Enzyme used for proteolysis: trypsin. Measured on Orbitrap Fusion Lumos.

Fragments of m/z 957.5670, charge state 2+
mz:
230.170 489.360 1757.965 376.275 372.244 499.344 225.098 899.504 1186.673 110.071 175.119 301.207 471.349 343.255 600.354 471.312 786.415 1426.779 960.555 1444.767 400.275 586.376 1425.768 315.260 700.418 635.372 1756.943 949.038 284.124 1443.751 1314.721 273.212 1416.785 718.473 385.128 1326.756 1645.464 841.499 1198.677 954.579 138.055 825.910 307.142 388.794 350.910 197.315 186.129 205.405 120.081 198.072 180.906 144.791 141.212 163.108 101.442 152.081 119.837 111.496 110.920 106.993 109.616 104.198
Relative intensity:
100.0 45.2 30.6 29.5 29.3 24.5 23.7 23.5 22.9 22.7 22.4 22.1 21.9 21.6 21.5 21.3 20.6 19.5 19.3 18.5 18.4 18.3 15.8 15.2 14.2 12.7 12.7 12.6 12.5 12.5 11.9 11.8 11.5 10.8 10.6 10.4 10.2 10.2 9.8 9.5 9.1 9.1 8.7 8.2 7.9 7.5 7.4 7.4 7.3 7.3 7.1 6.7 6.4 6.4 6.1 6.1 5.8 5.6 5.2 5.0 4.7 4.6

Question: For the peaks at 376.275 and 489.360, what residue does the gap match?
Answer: The interval measures 113.085 and matches leucine or isoleucine (L/I), residue mass 113.084.

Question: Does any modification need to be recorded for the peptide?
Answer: Yes, the peptide carries a TMT 6/10/11-plex tag on the N-terminus and a TMT 6/10/11-plex tag on K15.

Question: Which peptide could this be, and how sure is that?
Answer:
  (tmt)-IGVSGPTLGGELDLK(tmt) (0.99)

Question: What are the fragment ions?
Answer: 376.275 (y1 +K(tmt)), 489.360 (y2 +L), 960.555 (y7), 343.255 (b1 +(tmt)-I), 400.275 (b2 +G), 499.344 (b3 +V), 586.376 (b4 +S), 841.499 (b7 +GPT), 954.579 (b8 +L), 1425.768 (b13), 315.260 (a1), 471.349 (a3), 230.170 (cleaved tag), 1426.779 (b13 M+1)

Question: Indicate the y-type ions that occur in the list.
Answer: y1, y2 and y7.

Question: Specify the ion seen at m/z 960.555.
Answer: Identity of m/z 960.555: y7 - the last 7 residues (GGELDLK), charge 1+.

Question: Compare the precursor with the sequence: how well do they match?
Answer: Error in ppm: -2.3 (calculated m/z 957.5692).

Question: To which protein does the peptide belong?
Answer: AHNAK nucleoprotein (AHNAK, A0ABI8ARF9), residues 4840 to 4854.